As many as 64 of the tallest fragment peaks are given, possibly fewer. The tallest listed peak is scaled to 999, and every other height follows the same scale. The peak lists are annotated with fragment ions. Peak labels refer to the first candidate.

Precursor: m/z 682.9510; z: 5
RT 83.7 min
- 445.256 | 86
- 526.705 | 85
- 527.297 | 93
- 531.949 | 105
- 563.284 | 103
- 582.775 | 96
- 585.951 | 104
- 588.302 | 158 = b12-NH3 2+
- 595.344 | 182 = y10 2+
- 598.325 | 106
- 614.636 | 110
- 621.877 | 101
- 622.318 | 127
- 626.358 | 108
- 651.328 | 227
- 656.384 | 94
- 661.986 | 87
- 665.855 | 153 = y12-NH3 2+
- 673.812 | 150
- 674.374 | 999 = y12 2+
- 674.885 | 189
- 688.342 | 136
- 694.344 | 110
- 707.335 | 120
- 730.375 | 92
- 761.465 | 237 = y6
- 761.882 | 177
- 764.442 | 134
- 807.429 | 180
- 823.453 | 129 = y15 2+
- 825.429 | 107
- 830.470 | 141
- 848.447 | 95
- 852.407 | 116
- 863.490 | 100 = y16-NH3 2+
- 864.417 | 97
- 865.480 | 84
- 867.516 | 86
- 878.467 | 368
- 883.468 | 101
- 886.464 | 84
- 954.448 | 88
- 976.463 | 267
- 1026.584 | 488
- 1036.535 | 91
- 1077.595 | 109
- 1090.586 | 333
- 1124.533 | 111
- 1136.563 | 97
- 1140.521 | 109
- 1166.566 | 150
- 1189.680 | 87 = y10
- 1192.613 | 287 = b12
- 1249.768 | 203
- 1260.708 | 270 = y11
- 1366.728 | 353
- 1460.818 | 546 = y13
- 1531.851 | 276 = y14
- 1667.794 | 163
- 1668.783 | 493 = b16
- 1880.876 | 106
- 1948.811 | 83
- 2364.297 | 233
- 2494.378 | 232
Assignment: KVADALTN(deam)AVAHVDDM(ox)PNALSALSDLHAHKLR [50%] / KVADALTNAVAHVDDM(ox)PNALSALSDLHAHKLR selected as M+1 [10%]
A deamidated peptide is hard to tell from a heavier isotope of the unmodified one.
Neutral mass: 3409.719 Da

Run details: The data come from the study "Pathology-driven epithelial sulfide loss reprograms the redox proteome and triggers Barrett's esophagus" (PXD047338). Derived from Homo sapiens. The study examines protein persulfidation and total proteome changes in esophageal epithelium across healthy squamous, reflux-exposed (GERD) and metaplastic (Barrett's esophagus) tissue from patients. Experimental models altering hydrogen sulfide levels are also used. The sample: material: esophageal biopsy. The enzyme used for digestion was trypsin. Instrument used: timsTOF Pro 2.